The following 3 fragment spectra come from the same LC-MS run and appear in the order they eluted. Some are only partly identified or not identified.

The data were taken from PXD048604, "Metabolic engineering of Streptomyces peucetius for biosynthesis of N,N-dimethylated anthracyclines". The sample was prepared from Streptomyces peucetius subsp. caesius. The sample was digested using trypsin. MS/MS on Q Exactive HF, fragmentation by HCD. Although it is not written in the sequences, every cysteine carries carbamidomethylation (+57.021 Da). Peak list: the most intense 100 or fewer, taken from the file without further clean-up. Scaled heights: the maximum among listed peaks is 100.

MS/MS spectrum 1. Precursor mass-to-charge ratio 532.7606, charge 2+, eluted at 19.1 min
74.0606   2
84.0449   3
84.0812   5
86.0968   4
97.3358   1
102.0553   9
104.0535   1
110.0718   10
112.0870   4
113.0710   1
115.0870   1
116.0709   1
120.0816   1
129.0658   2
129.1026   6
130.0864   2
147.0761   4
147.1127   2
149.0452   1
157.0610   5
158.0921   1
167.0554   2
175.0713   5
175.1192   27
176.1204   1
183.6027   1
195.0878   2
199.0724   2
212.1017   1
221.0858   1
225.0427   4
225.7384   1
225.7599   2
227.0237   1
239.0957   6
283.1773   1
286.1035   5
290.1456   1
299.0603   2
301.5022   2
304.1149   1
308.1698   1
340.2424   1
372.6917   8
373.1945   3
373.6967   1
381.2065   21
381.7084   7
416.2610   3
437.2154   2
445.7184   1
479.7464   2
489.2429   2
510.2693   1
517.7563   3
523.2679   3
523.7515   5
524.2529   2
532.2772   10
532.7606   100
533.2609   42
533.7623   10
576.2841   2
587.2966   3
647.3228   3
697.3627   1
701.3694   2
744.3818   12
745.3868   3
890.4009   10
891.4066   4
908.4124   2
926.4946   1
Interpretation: SSEPARFDR
Est. probability: 90%
Runners-up: none
Modifications: none
Explained intensity: 75%
Marked peaks: Imm-E-18 at 84.0449, Imm-E at 102.0553, Imm-R-17 at 112.0870, Imm-F at 120.0816, a2 at 147.0761, b2-18 at 157.0610, y1-17 at 158.0921, b2 at 175.0713, y1 at 175.1192, y1 M+1 at 176.1204, b3-18 at 286.1035, y2 at 290.1456, b3 at 304.1149, y6-17^2+ at 372.6917, y6-17^2+ M+1 at 373.1945, y6-17^2+ M+2 at 373.6967, y6^2+ at 381.2065, y6^2+ M+1 at 381.7084, y3 at 437.2154, y8^2+ at 489.2429, precursor-18^2+ at 523.7515, precursor-18^2+ M+1 at 524.2529, precursor^2+ at 532.7606, precursor^2+ M+1 at 533.2609, precursor^2+ M+2 at 533.7623, y4-17 at 576.2841, PARFD internal at 587.2966, y5-17 at 647.3228, y6-17 at 744.3818, y6-17 M+1 at 745.3868, b8 at 890.4009, b8 M+1 at 891.4066

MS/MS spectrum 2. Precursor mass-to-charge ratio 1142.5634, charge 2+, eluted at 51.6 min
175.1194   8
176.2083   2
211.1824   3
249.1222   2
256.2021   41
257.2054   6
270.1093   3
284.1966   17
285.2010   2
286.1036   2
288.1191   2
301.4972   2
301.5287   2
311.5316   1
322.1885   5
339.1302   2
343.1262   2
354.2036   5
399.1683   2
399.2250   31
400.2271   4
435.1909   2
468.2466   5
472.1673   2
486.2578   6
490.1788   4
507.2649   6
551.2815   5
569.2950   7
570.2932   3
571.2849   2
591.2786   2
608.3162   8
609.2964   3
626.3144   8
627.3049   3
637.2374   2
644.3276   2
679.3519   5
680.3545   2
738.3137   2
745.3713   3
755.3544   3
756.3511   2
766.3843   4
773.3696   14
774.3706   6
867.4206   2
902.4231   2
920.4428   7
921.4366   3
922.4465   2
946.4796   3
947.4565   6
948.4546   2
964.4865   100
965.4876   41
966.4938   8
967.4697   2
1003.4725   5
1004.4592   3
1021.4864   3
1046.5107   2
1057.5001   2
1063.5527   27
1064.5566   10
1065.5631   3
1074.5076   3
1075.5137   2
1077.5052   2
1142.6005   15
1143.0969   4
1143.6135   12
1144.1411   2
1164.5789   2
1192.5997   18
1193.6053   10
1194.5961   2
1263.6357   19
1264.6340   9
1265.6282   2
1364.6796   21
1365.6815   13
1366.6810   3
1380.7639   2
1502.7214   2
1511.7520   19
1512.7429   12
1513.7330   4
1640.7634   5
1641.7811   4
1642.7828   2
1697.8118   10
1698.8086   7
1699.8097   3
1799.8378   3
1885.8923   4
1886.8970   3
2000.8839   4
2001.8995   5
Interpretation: none found

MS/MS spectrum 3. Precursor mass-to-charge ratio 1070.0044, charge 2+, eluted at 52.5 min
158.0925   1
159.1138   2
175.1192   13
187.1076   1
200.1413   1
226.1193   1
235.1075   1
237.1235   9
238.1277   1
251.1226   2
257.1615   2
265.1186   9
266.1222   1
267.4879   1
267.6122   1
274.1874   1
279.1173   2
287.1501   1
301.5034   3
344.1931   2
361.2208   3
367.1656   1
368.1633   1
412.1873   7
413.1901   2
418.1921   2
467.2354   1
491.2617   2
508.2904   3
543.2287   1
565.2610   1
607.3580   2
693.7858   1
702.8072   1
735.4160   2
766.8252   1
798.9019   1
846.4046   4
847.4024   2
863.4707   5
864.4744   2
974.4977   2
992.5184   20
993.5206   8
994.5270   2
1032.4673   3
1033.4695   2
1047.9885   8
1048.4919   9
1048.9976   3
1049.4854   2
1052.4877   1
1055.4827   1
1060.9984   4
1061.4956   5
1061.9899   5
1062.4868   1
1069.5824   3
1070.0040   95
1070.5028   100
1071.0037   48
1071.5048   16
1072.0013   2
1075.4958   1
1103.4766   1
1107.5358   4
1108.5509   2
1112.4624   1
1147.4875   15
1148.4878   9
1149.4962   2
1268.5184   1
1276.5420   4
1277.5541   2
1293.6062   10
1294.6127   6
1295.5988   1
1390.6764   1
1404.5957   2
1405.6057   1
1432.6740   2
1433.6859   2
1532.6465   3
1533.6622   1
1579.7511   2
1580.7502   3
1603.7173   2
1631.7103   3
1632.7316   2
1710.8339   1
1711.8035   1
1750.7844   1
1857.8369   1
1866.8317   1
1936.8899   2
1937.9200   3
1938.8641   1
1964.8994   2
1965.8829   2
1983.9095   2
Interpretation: not identified